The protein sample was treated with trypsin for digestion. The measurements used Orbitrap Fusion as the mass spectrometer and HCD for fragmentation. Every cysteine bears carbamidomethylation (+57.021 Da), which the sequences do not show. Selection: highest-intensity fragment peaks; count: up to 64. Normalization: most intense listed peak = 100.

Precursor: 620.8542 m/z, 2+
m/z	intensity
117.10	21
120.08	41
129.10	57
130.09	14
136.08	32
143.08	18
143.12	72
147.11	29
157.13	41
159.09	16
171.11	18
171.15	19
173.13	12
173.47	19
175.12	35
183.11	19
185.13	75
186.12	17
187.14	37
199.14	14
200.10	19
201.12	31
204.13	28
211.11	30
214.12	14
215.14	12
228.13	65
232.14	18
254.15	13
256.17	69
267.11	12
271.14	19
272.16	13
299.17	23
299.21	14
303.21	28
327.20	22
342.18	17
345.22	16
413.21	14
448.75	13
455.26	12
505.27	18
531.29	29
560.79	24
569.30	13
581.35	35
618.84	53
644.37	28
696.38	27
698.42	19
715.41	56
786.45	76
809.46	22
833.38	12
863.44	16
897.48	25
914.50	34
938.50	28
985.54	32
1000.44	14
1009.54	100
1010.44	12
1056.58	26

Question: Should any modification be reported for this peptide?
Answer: Modifications to report: none.

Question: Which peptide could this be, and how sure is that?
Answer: {"LAAAQAAIAQKNA": "99%"}

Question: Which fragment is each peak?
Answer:
531.29 y5+
644.37 y6+
715.41 y7+
786.45 y8+
914.50 y9+
985.54 y10+
1056.58 y11+
185.13 b2+
256.17 b3+
327.20 b4+
455.26 b5+
897.48 y9-NH3+
157.13 a2+
299.21 a4+
214.12 internal AAA
271.14 internal AAQ
342.18 internal AAAQ

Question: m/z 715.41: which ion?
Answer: The peak at m/z 715.41 is y7+: the last 7 residues (AIAQKNA), charge 1+.

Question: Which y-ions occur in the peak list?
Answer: y5, y6, y7, y8, y9, y10 and y11.